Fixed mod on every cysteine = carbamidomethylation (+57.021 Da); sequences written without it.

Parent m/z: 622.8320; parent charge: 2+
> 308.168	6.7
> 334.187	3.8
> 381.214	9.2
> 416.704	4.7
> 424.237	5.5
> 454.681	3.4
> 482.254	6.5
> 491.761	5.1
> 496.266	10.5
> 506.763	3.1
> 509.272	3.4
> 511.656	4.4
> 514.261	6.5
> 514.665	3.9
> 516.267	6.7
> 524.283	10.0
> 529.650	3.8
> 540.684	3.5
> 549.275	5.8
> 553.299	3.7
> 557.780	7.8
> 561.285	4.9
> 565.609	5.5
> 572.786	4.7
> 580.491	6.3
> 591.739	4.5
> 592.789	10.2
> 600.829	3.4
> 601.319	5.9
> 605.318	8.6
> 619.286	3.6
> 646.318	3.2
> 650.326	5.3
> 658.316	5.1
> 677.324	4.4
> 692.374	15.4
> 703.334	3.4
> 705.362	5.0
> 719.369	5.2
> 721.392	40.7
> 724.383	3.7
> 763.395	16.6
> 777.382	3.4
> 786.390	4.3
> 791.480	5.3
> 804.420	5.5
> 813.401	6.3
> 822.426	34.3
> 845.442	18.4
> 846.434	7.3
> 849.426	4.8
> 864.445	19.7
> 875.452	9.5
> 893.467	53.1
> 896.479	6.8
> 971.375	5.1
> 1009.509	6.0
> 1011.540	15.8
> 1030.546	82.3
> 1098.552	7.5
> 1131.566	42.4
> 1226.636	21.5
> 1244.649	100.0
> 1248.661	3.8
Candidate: ITHATPAATYAK [50%]; alternatively LTHATPAATYAK [50%]
These differ only by I and L, which have the same mass.
Peaks accounted for for the first candidate: b3-H2O (334.187), y3 (381.214), y4 (482.254), y10-H2O^2 (506.763), b10^2 (514.261), b5 (524.283), y5 (553.299), y11-NH3^2 (557.780), b7 (692.374), y7 (721.392), b8 (763.395), y8-H2O (804.420), y8 (822.426), b9-H2O (846.434), b9 (864.445), y9-H2O (875.452), y9 (893.467), b10-H2O (1009.509), y10 (1030.546), b11 (1098.552), y11 (1131.566), prec (1244.649)

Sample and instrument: Protein digestion was performed with trypsin. Spectra were acquired on timsTOF Pro.